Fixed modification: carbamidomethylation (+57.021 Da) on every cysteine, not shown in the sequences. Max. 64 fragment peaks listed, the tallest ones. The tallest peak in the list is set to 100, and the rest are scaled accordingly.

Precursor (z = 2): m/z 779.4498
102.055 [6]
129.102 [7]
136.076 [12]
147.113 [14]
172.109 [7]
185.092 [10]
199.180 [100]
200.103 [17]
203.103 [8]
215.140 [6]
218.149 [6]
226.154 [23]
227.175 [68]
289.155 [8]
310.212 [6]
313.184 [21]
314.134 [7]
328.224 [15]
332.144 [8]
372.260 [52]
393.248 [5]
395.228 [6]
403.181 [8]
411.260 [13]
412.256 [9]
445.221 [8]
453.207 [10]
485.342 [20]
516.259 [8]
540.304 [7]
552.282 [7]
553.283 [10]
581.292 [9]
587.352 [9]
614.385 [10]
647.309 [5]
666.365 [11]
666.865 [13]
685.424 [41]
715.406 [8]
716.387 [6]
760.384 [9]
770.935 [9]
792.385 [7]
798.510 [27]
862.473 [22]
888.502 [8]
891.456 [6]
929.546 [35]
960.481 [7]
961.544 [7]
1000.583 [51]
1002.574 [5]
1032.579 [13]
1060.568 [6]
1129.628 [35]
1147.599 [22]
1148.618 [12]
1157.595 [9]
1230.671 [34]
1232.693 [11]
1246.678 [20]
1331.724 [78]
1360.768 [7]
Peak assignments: 102.06 -> imm(E), 129.10 -> y1-H2O, 147.11 -> y1, 185.09 -> int TT-H2O, 199.18 -> a2, 203.10 -> int TT, 215.14 -> int IT, 226.15 -> int PK, 227.18 -> b2, 310.21 -> b3-H2O, 314.13 -> int TTE-H2O, 328.22 -> b3, 332.14 -> int TTE, 372.26 -> y3, 403.18 -> int TTEA, 411.26 -> b4-H2O, 485.34 -> y4, 540.30 -> b5-H2O, 614.39 -> y5, 666.37 -> y12++, 666.87 -> y12++ isotope, 685.42 -> y6, 760.38 -> b7, 770.94 -> precursor-NH3++, 798.51 -> y7, 929.55 -> y8, 1000.58 -> y9, 1129.63 -> y10, 1230.67 -> y11, 1331.72 -> y12
Suggested sequence: LITTEAMIAELPKK (confidence 99%)
Calculated mass: 1556.8848 Da
Precursor mass error: +0.2 ppm
Bonds covered: 11 of 13
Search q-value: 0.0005
Measured neutral mass: 1556.885 Da
Specificity: one end was not made by the enzyme
Order taken from the database: P12-K13

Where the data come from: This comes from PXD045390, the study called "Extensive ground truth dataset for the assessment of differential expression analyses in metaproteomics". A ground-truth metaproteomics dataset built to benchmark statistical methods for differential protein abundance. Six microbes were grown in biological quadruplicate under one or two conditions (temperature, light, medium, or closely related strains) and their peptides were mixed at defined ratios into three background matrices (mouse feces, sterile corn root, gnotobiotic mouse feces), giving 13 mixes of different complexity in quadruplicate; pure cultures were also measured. Cleaved with trypsin. Setup: Orbitrap Exploris 480, HCD.